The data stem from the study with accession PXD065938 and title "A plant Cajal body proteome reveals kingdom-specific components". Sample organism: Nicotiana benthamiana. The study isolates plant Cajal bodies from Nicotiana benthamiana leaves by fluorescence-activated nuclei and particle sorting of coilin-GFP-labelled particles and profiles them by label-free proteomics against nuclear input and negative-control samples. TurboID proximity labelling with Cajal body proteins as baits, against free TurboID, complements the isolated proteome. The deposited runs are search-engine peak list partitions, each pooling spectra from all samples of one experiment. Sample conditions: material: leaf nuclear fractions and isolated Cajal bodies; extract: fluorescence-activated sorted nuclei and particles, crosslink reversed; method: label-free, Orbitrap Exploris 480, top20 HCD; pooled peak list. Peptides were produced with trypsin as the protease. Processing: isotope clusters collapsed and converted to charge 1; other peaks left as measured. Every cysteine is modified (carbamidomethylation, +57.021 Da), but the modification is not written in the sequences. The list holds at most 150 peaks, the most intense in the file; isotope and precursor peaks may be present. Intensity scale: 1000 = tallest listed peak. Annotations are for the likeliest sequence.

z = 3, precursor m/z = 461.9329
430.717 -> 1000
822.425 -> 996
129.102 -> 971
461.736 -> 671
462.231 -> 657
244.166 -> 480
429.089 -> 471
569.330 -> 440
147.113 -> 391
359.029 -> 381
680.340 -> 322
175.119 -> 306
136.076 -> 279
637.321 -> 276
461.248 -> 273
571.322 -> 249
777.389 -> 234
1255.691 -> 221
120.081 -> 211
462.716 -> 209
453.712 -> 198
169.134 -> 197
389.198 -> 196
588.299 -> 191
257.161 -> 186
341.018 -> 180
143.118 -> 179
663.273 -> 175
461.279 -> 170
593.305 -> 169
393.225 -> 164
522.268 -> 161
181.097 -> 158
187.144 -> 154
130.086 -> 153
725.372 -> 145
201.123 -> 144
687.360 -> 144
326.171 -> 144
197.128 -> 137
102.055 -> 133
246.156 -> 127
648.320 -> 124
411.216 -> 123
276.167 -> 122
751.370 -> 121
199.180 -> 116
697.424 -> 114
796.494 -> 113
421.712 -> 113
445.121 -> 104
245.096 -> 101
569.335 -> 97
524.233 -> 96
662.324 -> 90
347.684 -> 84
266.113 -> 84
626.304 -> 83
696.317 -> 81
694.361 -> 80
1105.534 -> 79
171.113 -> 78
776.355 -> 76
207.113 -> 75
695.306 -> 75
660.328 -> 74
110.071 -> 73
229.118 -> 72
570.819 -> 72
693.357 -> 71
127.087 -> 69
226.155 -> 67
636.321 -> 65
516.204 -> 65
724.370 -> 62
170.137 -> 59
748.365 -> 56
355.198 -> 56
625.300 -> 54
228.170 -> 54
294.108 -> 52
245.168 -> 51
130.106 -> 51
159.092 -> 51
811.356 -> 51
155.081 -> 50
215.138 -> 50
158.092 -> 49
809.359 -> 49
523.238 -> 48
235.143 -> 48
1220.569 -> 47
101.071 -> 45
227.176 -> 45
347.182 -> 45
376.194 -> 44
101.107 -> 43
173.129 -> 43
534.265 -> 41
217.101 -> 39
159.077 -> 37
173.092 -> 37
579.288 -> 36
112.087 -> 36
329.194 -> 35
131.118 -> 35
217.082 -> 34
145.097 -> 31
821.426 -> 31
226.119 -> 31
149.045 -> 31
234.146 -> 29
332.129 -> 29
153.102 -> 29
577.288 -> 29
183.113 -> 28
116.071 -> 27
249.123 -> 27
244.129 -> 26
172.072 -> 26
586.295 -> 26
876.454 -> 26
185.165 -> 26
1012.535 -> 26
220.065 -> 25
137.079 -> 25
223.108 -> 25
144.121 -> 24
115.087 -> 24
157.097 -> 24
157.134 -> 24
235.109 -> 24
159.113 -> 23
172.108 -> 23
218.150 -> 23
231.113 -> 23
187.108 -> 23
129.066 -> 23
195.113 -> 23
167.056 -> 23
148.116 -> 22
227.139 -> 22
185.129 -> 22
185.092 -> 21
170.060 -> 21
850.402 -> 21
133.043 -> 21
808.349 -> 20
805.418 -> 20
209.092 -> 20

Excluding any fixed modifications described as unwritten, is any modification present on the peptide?
Negative.

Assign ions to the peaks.
m/z 147.113: y1 +K
m/z 244.166: y2 +P
m/z 187.108: y3(2+) +E
m/z 569.330: y5 +PV
m/z 697.424: y6 +K
m/z 796.494: y7 +V
m/z 1255.691: y12
m/z 244.129: b2 +KD
m/z 588.299: b6
m/z 570.819: b11(2+)
m/z 129.102: y1-H2O
m/z 130.086: y1-NH3
m/z 226.155: y2-H2O
m/z 227.139: y2-NH3
m/z 355.198: y3-H2O
m/z 226.119: b2-H2O
m/z 101.107: a1
m/z 102.055: Imm-E
m/z 130.106: y1-H2O M+1
m/z 148.116: y1 M+1
m/z 245.168: y2 M+1

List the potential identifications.
KDGSTVVKPVEPK, high, 99%

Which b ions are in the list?
b2, b6 and b11.